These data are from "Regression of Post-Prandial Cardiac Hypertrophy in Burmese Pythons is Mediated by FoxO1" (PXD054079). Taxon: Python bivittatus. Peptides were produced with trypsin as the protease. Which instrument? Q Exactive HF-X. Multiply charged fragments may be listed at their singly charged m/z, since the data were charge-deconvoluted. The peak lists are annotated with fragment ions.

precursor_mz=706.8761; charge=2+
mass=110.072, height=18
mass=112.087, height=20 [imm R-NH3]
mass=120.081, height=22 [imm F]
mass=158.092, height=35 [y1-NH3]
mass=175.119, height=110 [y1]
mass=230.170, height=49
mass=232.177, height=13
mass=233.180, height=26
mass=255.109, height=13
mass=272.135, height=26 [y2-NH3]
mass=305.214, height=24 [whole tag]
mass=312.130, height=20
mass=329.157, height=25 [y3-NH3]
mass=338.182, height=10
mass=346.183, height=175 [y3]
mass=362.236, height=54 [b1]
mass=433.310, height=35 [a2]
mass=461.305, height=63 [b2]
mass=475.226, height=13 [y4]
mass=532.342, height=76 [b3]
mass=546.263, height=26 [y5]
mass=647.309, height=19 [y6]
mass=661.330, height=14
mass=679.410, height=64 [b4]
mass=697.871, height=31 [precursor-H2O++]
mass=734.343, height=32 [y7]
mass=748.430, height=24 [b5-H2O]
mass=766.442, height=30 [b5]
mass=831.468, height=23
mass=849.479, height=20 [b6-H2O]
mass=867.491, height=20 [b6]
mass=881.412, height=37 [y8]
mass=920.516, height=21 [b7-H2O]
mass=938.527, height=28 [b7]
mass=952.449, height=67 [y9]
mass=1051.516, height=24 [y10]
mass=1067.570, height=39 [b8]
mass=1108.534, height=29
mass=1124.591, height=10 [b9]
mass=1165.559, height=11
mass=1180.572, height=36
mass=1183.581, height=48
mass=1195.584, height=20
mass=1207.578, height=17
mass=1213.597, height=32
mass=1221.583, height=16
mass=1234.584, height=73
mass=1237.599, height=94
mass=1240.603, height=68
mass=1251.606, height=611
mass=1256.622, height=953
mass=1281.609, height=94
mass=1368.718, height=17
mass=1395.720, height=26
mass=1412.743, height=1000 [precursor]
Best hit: (+304.21)-GVAFSTAEGNR - high
Modifications: a TMTpro tag on the N-terminus
Elemental formula: C54[13C]7H98N16[15N]2O20
Calculated mass: 1411.7380 Da
Bond coverage: 10 of 10
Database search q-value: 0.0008
Precursor neutral mass: 1411.738 Da
Order not shown by the fragments: none